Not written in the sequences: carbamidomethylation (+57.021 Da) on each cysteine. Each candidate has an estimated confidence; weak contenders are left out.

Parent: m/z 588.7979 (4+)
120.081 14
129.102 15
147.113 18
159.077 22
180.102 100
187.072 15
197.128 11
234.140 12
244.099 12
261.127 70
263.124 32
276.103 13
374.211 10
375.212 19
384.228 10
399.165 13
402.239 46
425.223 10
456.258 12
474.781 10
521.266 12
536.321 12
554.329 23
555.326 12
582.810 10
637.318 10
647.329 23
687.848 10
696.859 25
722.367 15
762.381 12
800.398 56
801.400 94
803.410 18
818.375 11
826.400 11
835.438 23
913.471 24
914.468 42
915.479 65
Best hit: QAALGIM(+15.99)QMVEDTLIEHAHTK (probable, 90%) / QAALGIMQM(+15.99)VEDTLIEHAHTK (outside chance, 10%)
Localization is not certain.
Mods: oxidation on M7 | Chemical formula: C100H166N28O33S2 | Monoisotopic mass: 2351.1614 Da | Backbone bonds with an ion: 12 of 20 | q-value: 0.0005 | Taxon: Homo sapiens
Interpreted peaks (first sequence): 129.102 is y1-H2O, 147.113 is y1, 384.228 is b4, 456.258 is y4, 521.266 is y18^4, 536.321 is b6-H2O, 554.329 is b6, 582.810 is y10^2, 647.329 is y11^2, 687.848 is y12-H2O^2, 696.859 is y12^2, 722.367 is y6, 762.381 is y13^2, 826.400 is y14^2, 835.438 is y7

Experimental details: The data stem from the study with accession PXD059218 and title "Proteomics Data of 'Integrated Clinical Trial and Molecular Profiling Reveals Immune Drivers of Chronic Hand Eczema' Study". The sample was taken from Homo sapiens. Recorded for this sample: material: skin. Digestion enzyme: trypsin. Data were collected with HCD fragmentation on Orbitrap Exploris 480.